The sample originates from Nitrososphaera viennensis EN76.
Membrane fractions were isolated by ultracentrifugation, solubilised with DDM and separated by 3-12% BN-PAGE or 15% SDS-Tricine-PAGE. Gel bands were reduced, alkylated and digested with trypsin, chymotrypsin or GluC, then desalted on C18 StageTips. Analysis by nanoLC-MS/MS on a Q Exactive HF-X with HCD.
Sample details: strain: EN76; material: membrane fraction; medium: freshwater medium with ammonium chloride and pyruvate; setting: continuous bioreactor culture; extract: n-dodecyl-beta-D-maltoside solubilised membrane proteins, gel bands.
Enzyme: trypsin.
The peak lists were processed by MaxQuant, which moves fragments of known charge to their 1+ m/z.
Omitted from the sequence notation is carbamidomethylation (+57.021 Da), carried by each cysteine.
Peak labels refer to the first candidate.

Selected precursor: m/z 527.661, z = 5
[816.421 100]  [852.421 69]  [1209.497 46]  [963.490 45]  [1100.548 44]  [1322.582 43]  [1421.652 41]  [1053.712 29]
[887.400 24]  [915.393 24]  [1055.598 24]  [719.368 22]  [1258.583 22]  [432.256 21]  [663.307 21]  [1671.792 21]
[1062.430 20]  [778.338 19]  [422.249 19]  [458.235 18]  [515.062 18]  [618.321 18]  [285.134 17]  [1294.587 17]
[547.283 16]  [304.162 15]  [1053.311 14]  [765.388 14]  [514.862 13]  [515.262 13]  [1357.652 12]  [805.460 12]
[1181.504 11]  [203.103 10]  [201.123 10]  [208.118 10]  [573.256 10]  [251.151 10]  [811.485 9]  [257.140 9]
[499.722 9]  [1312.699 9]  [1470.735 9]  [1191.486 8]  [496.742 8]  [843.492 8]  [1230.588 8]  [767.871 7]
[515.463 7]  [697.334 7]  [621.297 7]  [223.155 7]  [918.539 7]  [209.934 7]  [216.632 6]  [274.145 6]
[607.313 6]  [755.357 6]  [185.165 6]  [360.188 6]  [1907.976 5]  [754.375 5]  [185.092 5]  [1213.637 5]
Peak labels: y2 +ER at 304.162; y3 +K at 432.256; y3++ at 216.632; y4 +D at 547.283; y4++ at 274.145; y5 +A at 618.321; y6 +T at 719.368; y6++ at 360.188; y7 +P at 816.421; y8 +F at 963.490; y9 +H at 1100.548; y10 +L at 1213.637; y11 +V at 1312.699; b5 at 663.307; b6 +D at 778.338; b7 +H at 915.393; b8 +M[Oxidation] at 1062.430; b9 +F at 1209.497; b10 +I at 1322.582; b11 +V at 1421.652; b12++ +L at 767.871; b13 +H at 1671.792; b20++ at 1230.588; y3-NH3++ at 208.118; y16-CH4SO at 1907.976; b9-H2O at 1191.486; b10-CH4SO at 1258.583; b11-CH4SO at 1357.652; b12-CH4SO at 1470.735; a2 at 201.123; a7 at 887.400; a9 at 1181.504; a10 at 1294.587; precursor-CH4SO^5 at 514.862; int. LH-CO at 223.155; int. LH at 251.151; int. HF-CO at 257.140; int. HF at 285.134; precursor-CH4SO^5 iso1 at 515.062; precursor-CH4SO^5 iso2 at 515.262; precursor-CH4SO^5 iso3 at 515.463
Best match: IDRYDDHM[Oxidation]FIVLHFPTADKER (confidence 99%)
Chemical formula: C118H176N32O35S
Share of listed intensity explained: 72%
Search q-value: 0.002
Protein's organism: Nitrososphaera viennensis
Measured neutral mass: 2633.269 Da
Order not fixed by the main ion series: I1-D5